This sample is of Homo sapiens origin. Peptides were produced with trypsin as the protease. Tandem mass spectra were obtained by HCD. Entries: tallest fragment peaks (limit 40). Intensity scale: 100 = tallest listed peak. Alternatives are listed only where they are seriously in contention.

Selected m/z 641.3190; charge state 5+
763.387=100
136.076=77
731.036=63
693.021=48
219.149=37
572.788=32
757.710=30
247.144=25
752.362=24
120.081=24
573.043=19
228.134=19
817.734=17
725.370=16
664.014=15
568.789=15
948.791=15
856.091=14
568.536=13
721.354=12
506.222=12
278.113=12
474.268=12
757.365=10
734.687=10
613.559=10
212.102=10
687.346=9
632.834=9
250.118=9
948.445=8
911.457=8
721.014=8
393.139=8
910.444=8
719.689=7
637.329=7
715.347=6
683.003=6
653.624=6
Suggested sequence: FVINYDYPNSSEDYVHRIGRTARSTNK, very likely, 90%
Mass error: -0.2 ppm | Bonds covered: 10 of 26 | From protein: Probable ATP-dependent RNA helicase DDX17 (DDX17, Q92841) | Protein positions: 489-515 | Neutral mass: 3201.559 Da | Order not fixed by the main ion series: F1-V2, S11-G19, R20-K27
Interpreted peaks:
763.387=100 (y20³⁺)
136.076=77 (Imm-Y)
731.036=63 (y19³⁺)
693.021=48 (y18³⁺)
219.149=37 (a2)
572.788=32 (unknown)
757.710=30 (unknown)
247.144=25 (b2)
752.362=24 (b6)
120.081=24 (Imm-F)
573.043=19 (unknown)
228.134=19 (IN internal)
817.734=17 (y21³⁺)
725.370=16 (unknown)
664.014=15 (y17³⁺)
568.789=15 (unknown)
948.791=15 (unknown)
856.091=14 (y22³⁺)
568.536=13 (unknown)
721.354=12 (unknown)
506.222=12 (INYD internal)
278.113=12 (NY internal)
474.268=12 (b4)
757.365=10 (b19³⁺)
734.687=10 (unknown)
613.559=10 (unknown)
212.102=10 (PN internal)
687.346=9 (unknown)
632.834=9 (unknown)
250.118=9 (NY-CO internal)
948.445=8 (y24³⁺)
911.457=8 (unknown)
721.014=8 (unknown)
393.139=8 (NYD internal)
910.444=8 (y23³⁺)
719.689=7 (unknown)
637.329=7 (b5)
715.347=6 (unknown)
683.003=6 (unknown)
653.624=6 (unknown)